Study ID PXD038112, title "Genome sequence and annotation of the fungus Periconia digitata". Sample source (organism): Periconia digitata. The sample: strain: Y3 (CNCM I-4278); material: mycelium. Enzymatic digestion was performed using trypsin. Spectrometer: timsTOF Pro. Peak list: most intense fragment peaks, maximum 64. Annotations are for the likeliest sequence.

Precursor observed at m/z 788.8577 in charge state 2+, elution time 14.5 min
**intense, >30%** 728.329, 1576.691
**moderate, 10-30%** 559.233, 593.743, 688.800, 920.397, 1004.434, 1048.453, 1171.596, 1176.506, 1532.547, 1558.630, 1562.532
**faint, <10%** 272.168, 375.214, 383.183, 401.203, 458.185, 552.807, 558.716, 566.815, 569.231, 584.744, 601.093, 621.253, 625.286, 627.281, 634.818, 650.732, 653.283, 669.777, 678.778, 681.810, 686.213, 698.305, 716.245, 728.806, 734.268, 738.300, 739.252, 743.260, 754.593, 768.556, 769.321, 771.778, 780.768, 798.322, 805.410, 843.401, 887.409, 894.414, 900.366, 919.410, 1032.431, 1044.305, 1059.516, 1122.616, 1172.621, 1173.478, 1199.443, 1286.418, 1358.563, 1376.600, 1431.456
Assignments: y(2) 272.168, y(7) 919.410, y(8) 1048.453, y(10)(2+) 653.283, y(11) 1376.600, y(11)(2+) 688.800, b(4) 401.203, b(10) 1176.506, y(11)-18 1358.563
Top candidate: TVAEQEEPEYEPR [0.99]
Modifications: none | Calculated monoisotopic mass: 1575.7053 Da | Matched intensity: 15% | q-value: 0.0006 | Measured neutral mass: 1575.701 Da | Stretches of unproven order: T1-V2, E7-Y10, P12-R13